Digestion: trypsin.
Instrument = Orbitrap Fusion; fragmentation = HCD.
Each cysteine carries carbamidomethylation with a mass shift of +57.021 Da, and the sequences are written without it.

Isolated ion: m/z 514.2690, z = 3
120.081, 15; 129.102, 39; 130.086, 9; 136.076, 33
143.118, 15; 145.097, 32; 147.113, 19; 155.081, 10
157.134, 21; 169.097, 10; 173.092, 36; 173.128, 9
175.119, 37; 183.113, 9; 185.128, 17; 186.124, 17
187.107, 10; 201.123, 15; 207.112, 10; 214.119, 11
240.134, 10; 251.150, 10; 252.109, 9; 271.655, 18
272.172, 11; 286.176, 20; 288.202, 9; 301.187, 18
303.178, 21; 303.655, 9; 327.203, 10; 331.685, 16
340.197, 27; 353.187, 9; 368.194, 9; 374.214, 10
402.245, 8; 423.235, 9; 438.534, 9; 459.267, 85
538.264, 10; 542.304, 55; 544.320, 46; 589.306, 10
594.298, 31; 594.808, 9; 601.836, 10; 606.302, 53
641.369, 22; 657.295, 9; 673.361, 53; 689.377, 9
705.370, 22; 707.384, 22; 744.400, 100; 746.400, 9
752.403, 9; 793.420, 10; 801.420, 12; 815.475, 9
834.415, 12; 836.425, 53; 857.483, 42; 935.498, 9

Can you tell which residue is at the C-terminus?
That is arginine (R).

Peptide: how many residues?
14 amino acid residues.

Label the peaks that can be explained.
* 175.119 = y1 +R
* 303.178 = y2 +Q
* 402.245 = y3 +V
* 459.267 = y4 +G
* 606.302 = y5 +M[Oxidation]
* 303.655 = y5++
* 705.370 = y6 +V
* 353.187 = y6++
* 834.415 = y7 +E
* 173.092 = b2 +TA
* 286.176 = b3 +L
* 423.235 = b4 +H
* 594.298 = b6 +NG
* 707.384 = b7 +I
* 836.425 = b8 +E
* 935.498 = b9 +V
* 542.304 = y5-CH4SO
* 271.655 = y5-CH4SO++
* 641.369 = y6-CH4SO
* 155.081 = b2-H2O
* 689.377 = b7-H2O
* 145.097 = a2

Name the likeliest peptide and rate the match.
TALHNGIEVM[Oxidation]GVQR
Estimated probability: 99%

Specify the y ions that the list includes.
y1, y2, y3, y4, y5, y6 and y7.

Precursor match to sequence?
From the calculated m/z, 514.2682, an error of +1.6 ppm follows.

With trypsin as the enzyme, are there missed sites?
It has none.

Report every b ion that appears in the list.
b2, b3, b4, b6, b7, b8 and b9.